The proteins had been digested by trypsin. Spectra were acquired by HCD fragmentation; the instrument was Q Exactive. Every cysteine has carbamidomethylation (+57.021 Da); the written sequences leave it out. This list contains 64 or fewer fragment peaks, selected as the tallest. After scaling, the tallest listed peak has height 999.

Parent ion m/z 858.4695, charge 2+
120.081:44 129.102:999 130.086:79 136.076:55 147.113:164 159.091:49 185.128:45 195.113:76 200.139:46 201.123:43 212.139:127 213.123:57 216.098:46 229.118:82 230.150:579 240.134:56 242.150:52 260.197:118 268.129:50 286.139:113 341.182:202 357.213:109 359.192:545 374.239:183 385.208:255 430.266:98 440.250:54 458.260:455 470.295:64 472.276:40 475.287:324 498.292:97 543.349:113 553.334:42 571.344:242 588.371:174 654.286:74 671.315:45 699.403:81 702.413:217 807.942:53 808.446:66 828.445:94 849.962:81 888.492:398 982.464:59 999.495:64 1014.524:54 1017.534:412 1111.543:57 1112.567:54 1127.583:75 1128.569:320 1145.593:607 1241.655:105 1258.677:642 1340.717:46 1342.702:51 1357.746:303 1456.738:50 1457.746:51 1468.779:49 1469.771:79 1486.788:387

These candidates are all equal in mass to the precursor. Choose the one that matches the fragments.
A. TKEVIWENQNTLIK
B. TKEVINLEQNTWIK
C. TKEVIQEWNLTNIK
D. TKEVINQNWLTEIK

C - TKEVIQEWNLTNIK. Tally of matched b and y ions: 14 for A, 12 for B, 24 for C and 12 for D.

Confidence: 0.99
Assignments: y1 147.113, y2 260.197, y3 374.239, y4 475.287, y5 588.371, y6 702.413, y7 888.492, y8 1017.534, y9 1145.593, y10 1258.677, y11 1357.746, y12 1486.788, y13(2+) 807.942, b2 230.150, b3 359.192, b4 458.260, b5 571.344, b6 699.403, b7 828.445, b8 1014.524, b9 1128.569, b10 1241.655, b11 1342.702, b12 1456.738, y1-H2O 129.102, y1-NH3 130.086, y3-NH3 357.213, y9-H2O 1127.583, y11-NH3 1340.717, y12-H2O 1468.779, y12-NH3 1469.771, b2-H2O 212.139, b2-NH3 213.123, b3-H2O 341.182, b4-H2O 440.250, b5-H2O 553.334, b9-NH3 1111.543, a4 430.266, a5 543.349, p-NH3(2+) 849.962, int EV-CO 201.123, int TN 216.098, int EV 229.118, int IQ 242.150, int KEVI 470.295, imm W 159.091, y13(2+) 13C 808.446, b12 13C 1457.746